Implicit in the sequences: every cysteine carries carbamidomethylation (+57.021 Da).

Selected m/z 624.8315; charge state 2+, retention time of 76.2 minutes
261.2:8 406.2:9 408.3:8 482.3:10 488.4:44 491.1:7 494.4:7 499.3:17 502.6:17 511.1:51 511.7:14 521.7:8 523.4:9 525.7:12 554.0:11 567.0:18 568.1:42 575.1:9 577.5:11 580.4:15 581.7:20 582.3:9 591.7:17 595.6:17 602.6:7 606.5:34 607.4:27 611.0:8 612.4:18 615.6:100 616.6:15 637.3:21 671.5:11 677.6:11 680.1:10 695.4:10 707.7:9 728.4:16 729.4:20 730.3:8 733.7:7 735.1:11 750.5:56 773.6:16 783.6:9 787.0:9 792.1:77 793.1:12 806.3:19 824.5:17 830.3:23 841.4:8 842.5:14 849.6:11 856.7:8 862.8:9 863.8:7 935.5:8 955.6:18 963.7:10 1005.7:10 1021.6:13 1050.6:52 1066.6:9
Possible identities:
  VVSNVLNDFNK [0.99]
PTMs: none; Formula: C55H89N15O18; Theoretical neutral mass: 1247.6510 Da; Precursor mass error: -2.0 ppm; Matched intensity: 30%; Organism: Staphylococcus aureus; Observed mass: 1247.648 Da
Annotation: 261.2 is y2; 408.3 is y3; 523.4 is y4; 637.3 is y5; 750.5 is y6; 849.6 is y7; 963.7 is y8; 1050.6 is y9; 499.3 is b5; 612.4 is b6; 841.4 is b8; 824.5 is b8-NH3; 482.3 is b5-NH3 or y8++; 615.6 is precursor-H2O++

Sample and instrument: Sample from Staphylococcus aureus subsp. aureus str. Newman. Cleaved with trypsin. Fragmentation technique: CID. The fragment scans are low resolution (about ±0.5 m/z).